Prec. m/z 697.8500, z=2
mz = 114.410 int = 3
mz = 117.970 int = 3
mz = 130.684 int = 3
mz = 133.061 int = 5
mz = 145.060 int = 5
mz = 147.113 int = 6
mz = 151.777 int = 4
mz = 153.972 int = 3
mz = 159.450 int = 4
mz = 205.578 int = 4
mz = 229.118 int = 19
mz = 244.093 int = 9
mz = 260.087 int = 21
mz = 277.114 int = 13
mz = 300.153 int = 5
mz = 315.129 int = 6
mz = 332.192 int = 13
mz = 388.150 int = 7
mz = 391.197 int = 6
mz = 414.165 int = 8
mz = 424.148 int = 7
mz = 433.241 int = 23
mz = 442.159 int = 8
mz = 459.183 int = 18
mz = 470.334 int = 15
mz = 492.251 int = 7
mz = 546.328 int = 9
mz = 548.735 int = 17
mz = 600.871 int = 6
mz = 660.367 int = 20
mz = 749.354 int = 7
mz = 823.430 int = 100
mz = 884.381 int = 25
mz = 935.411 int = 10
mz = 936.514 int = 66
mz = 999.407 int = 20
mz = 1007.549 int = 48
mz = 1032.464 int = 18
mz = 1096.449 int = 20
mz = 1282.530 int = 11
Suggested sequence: SGDQAIYNITGQK
Est. probability: 0.99
Lower-ranked matches: none found
PTMs: none
Theoretical neutral mass: 1393.6838 Da
Precursor mass error: +1.2 ppm
Source protein: Coproheme decarboxylase (chdC, Q99W24)
Location: 55-67
Taxon: Staphylococcus aureus
Fragment ions:
823.430,y7
936.514,y8
1007.549,y9
433.241,y4
260.087,b3
660.367,y6
459.183,b5
332.192,y3
244.093,int. DQ
546.328,y5
442.159,b5-NH3
388.150,b4
147.113,y1
315.129,int. DQA
391.197,int. IYN
145.060,b2
Likely interfering peptide: IDAPDAEDM[Oxidation]QFK/2 at m/z 698.31, with b2 229.118, b3 300.153, y7 884.381, y8 999.407, y11 1282.530

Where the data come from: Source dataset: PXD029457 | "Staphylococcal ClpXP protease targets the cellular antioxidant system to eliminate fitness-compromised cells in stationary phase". The biological source of the sample is Staphylococcus aureus. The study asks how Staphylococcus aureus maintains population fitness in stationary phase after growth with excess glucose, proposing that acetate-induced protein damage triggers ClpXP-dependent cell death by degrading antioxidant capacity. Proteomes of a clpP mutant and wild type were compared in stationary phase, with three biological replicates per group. Digestion: trypsin. Run on Orbitrap Fusion Lumos.